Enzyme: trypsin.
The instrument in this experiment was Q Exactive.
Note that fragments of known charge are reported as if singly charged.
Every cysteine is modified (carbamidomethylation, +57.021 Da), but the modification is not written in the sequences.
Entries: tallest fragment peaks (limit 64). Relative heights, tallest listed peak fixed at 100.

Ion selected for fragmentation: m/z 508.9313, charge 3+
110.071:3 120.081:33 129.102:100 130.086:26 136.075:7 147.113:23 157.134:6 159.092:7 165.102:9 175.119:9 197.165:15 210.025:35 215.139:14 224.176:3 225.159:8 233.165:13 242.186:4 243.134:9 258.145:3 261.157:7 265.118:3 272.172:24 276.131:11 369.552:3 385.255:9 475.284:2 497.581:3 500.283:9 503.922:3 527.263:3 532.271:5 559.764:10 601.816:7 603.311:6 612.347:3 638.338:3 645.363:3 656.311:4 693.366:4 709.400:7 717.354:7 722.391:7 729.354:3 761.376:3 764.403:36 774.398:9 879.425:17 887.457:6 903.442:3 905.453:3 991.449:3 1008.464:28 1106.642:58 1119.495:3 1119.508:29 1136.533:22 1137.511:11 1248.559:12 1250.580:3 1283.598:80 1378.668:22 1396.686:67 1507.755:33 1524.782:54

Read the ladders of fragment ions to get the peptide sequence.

Taking the precursor at m/z 508.9313 with its charge of 3+, we get a neutral mass of 1523.772 Da.

y series, read from the C-terminus, starting from water plus a proton (19.018):
y1 147.113: +128.095 = K
y(n) 693.366: +546.253 = a gap that this step does not resolve
y(n) 764.403: +71.037 = A
y(n) 879.425: +115.022 = D
y(n) 1008.464: +129.039 = E
y(n) 1136.533: +128.069 = Q
y(n) 1283.598: +147.065 = F
y(n) 1396.686: +113.088 = L/I
From the end of the y ladder to the whole peptide (MH+): 128.09 = K

b-ion series, N-terminus onward, starting at 1.007 (a proton):
b2 242.186: +241.179 = possibly K + L/I (order not shown)
b(n) 761.376: +519.190 = a gap that this step does not resolve
b(n) 1378.668: +617.292 = a gap that this step does not resolve
Gap between the last b ion and the whole peptide (MH+, less water): 128.10 = K

Result: KLFQEDA[546.253]K, incomplete where a mass is shown. Leu and Ile weigh the same, so both are written L.

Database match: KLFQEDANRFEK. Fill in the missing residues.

The gap of 546.253 is NRFE, calculated 546.255.
Whole peptide: calculated 1523.773 Da, measured 1523.772.

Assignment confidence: 99%
Annotation:
147.11 y1
693.37 y5
764.40 y6
879.43 y7
1008.46 y8
1136.53 y9
1283.60 y10
1396.69 y11
242.19 b2
761.38 b6
1378.67 b11
129.10 y1-H2O
130.09 y1-NH3
258.15 y2-H2O
991.45 y8-NH3
1119.51 y9-NH3
559.76 y9-H2O²⁺
224.18 b2-H2O
225.16 b2-NH3
500.28 b4-NH3
1524.78 parent
233.17 int LF-CO
261.16 int LF
276.13 int FQ
120.08 imm F